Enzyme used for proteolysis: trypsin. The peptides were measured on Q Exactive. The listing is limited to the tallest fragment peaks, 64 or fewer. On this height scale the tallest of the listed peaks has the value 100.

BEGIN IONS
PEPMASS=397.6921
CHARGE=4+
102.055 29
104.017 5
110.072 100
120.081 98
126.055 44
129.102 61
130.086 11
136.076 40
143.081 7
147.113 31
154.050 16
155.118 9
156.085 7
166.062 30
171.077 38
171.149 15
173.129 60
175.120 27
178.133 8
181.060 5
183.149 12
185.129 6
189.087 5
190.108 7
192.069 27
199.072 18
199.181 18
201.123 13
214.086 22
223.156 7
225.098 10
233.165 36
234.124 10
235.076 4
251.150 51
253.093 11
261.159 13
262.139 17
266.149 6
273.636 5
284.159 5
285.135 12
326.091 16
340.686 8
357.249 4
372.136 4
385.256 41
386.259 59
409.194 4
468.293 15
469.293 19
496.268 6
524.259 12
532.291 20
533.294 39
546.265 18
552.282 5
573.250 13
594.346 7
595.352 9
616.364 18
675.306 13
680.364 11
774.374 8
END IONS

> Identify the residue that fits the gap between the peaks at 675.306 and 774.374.
The two peaks differ by 99.068; this matches valine (V), residue mass 99.068.

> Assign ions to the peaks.
y1 at 147.113 | y2 at 262.139 | y4 at 546.265 | y4++ at 273.636 | y5 at 675.306 | y6 at 774.374 | y9++ at 573.250 | y1-H2O at 129.102 | y1-NH3 at 130.086 | b2-H2O at 199.072 | a1 at 102.055 | a2 at 189.087 | immonium H at 110.072 | immonium F at 120.081

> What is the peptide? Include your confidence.
ESIIHSM(+15.99)VEFHDK
Chance of being right: 99%
Alternatives: none in contention